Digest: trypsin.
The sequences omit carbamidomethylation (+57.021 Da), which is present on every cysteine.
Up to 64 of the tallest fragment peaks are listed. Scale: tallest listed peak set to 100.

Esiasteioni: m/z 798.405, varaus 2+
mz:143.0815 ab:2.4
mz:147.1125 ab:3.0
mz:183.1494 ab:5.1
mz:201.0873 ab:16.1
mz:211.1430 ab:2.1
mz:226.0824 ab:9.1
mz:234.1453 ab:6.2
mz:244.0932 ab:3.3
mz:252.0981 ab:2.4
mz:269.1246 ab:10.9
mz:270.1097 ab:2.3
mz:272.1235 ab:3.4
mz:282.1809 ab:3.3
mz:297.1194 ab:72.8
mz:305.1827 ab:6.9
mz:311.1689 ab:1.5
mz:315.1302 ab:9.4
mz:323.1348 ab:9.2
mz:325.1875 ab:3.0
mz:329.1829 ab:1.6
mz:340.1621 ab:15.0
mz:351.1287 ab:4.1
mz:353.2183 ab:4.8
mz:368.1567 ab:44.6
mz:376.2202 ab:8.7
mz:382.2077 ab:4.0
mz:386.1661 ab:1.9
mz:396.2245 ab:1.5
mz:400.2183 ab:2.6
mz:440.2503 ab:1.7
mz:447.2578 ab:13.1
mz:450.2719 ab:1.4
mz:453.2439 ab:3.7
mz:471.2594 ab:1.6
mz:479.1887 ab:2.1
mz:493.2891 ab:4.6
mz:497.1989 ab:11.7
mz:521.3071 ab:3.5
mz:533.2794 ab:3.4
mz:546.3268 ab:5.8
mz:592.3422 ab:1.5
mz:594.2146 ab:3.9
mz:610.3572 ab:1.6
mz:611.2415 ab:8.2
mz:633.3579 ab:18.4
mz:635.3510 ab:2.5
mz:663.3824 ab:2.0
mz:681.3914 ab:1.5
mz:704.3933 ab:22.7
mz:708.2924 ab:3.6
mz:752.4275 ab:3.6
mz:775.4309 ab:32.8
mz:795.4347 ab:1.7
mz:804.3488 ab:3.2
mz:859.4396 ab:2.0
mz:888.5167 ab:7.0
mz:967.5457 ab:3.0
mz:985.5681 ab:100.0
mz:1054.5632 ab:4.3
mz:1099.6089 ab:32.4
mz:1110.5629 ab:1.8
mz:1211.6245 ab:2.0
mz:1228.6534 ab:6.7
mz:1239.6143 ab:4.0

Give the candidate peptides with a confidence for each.
[Gln->pyro-Glu]-QNAAENPIAASVAAASK
Confidence: 0.99

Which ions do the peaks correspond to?
143.0815,int. AA
147.1125,y_1+
183.1494,int. PI-CO
201.0873,int. AE
211.1430,int. PI
226.0824,b_2+
234.1453,y_2+
244.0932,int. EN
269.1246,a_3+
272.1235,int. AAE
282.1809,int. PIA
297.1194,b_3+
305.1827,y_3+
315.1302,int. AEN
325.1875,int. NPI
329.1829,int. AASV
340.1621,a_4+
351.1287,b_4-NH3+
353.2183,int. PIAA
368.1567,b_4+
376.2202,y_4+
386.1661,int. NAAE
396.2245,int. NPIA
440.2503,int. PIAAS
447.2578,y_5+
479.1887,b_5-H2O+
493.2891,y_11++
497.1989,b_5+
546.3268,y_6+
594.2146,b_6-NH3+
611.2415,b_6+
633.3579,y_7+
704.3933,y_8+
708.2924,b_7+
775.4309,y_9+
804.3488,b_8-NH3+
888.5167,y_10+
985.5681,y_11+
1099.6089,y_12+
1211.6245,y_13-NH3+
1228.6534,y_13+